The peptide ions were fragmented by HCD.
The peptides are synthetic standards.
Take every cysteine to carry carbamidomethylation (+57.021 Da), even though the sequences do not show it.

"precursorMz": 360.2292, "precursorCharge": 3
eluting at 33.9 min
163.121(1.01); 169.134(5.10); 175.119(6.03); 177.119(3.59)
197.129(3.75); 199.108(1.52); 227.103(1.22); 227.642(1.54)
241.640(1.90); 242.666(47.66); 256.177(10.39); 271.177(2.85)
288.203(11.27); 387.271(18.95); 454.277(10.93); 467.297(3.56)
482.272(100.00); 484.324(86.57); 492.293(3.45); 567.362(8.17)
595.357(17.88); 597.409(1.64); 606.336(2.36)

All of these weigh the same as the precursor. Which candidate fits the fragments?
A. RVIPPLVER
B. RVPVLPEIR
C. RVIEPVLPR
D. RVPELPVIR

The answer is D. Counting the matched b and y ions gives 2 for A, 4 for B, 5 for C and 11 for D.

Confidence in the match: firm, 99%
Peaks accounted for:
482.272 → b(4)
484.324 → y(4)
242.666 → y(4)²⁺
387.271 → y(3)
595.357 → b(5)
288.203 → y(2)
454.277 → a(4)
256.177 → b(2)
567.362 → a(5)
175.119 → y(1)
169.134 → internal-VP-CO
197.129 → internal-VP
177.119 → b(3)²⁺
467.297 → y(4)-NH3
271.177 → y(2)-NH3
241.640 → b(4)²⁺
597.409 → y(5)
199.108 → internal-PE-CO
227.103 → internal-PE